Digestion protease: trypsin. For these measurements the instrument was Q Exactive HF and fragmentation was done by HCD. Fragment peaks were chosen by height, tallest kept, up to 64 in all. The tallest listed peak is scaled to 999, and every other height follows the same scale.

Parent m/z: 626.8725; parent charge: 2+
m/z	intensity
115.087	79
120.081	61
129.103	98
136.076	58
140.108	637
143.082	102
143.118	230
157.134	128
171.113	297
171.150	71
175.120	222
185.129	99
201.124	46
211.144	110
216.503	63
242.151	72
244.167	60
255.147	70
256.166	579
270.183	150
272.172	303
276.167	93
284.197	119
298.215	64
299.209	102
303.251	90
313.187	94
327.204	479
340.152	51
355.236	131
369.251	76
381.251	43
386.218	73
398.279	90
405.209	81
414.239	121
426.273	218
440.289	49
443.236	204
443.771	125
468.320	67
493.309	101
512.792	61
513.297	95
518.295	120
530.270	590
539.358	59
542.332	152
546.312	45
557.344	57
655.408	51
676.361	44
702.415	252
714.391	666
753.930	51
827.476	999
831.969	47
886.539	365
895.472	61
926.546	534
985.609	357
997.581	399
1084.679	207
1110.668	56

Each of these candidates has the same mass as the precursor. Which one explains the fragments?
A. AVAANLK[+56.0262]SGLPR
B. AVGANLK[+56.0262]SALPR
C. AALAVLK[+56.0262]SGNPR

C, that is, AALAVLK[+56.0262]SGNPR.

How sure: highly likely, 90%
Peak identities: 175.120 y1; 272.172 y2; 386.218 y3; 443.236 y4; 530.270 y5; 714.391 y6; 827.476 y7; 414.239 y7^2; 926.546 y8; 997.581 y9; 1110.668 y10; 143.082 b2; 256.166 b3; 327.204 b4; 426.273 b5; 539.358 b6; 255.147 y2-17; 115.087 a2; 299.209 a4; 398.279 a5; 143.118 int AV-28; 157.134 int AL-28; 171.113 int AV; 185.129 int AL; 284.197 int LAV; 298.215 int LK[+56.0262]; 355.236 int ALAV; 468.320 int AVLK[+56.0262]